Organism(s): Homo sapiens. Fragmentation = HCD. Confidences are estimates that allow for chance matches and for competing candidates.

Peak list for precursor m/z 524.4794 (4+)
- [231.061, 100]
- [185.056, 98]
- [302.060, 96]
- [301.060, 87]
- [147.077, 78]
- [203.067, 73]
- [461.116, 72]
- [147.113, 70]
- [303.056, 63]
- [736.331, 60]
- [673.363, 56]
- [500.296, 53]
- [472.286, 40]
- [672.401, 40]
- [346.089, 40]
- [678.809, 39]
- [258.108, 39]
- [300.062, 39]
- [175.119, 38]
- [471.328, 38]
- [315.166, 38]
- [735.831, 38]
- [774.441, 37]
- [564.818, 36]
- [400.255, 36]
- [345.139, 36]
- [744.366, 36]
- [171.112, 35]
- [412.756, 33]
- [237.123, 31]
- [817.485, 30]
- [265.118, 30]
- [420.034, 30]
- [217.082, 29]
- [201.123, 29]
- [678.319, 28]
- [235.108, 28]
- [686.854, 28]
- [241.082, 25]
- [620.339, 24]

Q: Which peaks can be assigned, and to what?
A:
147.11: y1
203.07: a2
231.06: b2
346.09: b3
400.26: y7²⁺
461.12: b4
471.33: y4
500.30: y9²⁺
564.82: y10²⁺
620.34: y11-H2O²⁺
686.85: y12²⁺
744.37: y13²⁺

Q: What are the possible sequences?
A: DDDDFDDEEAEEKAPVKK [high]

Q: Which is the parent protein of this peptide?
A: Nucleophosmin (NPM1, P06748), residues 177 to 194.